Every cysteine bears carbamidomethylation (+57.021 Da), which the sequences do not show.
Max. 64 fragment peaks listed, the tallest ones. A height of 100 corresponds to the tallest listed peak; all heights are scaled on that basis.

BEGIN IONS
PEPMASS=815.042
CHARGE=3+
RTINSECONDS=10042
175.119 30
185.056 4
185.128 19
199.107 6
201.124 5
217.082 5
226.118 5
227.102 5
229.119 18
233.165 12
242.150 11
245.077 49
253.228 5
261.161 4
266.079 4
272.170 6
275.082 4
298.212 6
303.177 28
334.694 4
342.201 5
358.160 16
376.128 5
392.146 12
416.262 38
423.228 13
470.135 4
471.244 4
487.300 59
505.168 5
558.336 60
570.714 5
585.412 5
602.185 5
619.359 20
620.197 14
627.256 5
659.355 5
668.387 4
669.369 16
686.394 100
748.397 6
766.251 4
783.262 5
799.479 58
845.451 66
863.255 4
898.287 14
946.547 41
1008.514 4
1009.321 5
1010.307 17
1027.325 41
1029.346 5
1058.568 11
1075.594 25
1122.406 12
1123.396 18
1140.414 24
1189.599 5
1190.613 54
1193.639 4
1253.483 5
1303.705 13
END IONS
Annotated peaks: 175.12 = y1, 303.18 = y2, 416.26 = y3, 487.30 = y4, 558.34 = y5, 686.39 = y6, 799.48 = y7, 946.55 = y8, 1075.59 = y9, 1190.61 = y10, 1303.71 = y11, 275.08 = b2, 376.13 = b3, 505.17 = b4, 620.20 = b5, 783.26 = b6, 898.29 = b7, 1027.33 = b8, 1140.41 = b9, 669.37 = y6-NH3, 1058.57 = y9-NH3, 602.19 = b5-H2O, 1009.32 = b8-H2O, 1010.31 = b8-NH3, 1122.41 = b9-H2O, 1123.40 = b9-NH3, 185.13 = int AL, 201.12 = int ID-CO, 217.08 = int ED-CO, 229.12 = int ID, 233.17 = int FI-CO, 242.15 = int IQ, 245.08 = int ED, 261.16 = int FI, 342.20 = int LID, 358.16 = int DEL, 392.15 = int DEF, 471.24 = int DELI
Proposed peptide: CNTEDYDELIDEFIQAALQR
P(correct): 99%
Monoisotopic mass: 2442.1009 Da | Intensity explained: 81% | Backbone bonds with an ion: 18 of 19 | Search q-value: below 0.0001

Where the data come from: The sample comes from Nematostella vectensis. The proteins were cleaved with trypsin. The instrument in this experiment was Q Exactive; ions were fragmented by HCD.